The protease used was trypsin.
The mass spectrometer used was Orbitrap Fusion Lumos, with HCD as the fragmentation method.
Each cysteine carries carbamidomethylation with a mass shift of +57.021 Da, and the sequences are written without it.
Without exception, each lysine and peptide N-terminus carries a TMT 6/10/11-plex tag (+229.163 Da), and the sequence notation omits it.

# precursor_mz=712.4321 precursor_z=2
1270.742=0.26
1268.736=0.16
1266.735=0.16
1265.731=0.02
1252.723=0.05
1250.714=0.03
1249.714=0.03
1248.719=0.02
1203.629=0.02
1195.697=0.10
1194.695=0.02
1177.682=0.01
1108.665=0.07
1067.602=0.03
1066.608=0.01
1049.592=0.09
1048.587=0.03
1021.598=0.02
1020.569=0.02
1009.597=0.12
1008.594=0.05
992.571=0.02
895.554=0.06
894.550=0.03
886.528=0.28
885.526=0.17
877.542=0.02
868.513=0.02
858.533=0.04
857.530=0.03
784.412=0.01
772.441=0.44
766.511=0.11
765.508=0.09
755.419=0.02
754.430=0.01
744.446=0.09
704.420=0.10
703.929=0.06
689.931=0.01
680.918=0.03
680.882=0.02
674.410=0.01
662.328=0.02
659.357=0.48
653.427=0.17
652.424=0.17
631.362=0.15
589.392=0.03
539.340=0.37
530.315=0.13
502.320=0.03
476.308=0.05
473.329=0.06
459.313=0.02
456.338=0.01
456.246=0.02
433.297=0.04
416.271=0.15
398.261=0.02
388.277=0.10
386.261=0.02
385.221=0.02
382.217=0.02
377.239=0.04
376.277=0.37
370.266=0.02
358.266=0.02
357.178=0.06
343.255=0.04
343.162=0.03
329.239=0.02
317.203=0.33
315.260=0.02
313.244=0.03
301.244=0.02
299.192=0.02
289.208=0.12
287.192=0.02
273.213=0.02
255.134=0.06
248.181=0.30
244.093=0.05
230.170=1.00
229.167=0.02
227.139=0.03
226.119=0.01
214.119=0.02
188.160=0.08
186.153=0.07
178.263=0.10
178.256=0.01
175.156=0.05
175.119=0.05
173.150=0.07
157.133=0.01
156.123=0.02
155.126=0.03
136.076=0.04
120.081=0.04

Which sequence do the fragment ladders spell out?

Precursor: m/z 712.4321; charge: 2+; neutral mass: 1422.850 Da.

y ladder, read from the C-terminal end, beginning with water plus a proton (19.018):
y1 376.277: +357.259 = K(+229.16)
y2 539.340: +163.063 = Y
y3 652.424: +113.084 = L/I
y4 765.508: +113.084 = L/I
y5 894.550: +129.042 = E
y6 1008.594: +114.044 = N
Remainder from the last y ion to MH+: 415.26 = a gap that may be S + V, after taking off the terminal +229.16 (this step gives no order)

b series, reading in from the N-terminus, initial value a proton (1.007):
b1 317.203: +316.196 = S with the terminal +229.16
b2 416.271: +99.068 = V
b3 530.315: +114.044 = N
b4 659.357: +129.042 = E
b5 772.441: +113.084 = L/I
b6 885.526: +113.085 = L/I
b7 1048.587: +163.061 = Y
Subtract the last b ion from the whole peptide (MH+, less water): 357.26 = K(+229.16)

The spectrum matches SVNELIYK, whose calculated mass is 1422.849 Da. Telling L from I takes more than these masses.

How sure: 99%
Labelled peaks: 136.076 imm Y; 230.170 whole tag; 289.208 a1+; 317.203 b1+; 343.162 internal VNE; 357.178 internal NEL; 358.266 y1-H2O+; 376.277 y1+; 388.277 a2+; 398.261 b2-H2O+; 416.271 b2+; 456.246 internal VNEL; 502.320 a3+; 530.315 b3+; 539.340 y2+; 631.362 a4+; 652.424 y3+; 659.357 b4+; 744.446 a5+; 754.430 b5-H2O+; 755.419 b5-NH3+; 765.508 y4+; 772.441 b5+; 857.530 a6+; 885.526 b6+; 894.550 y5+; 1008.594 y6+; 1048.587 b7+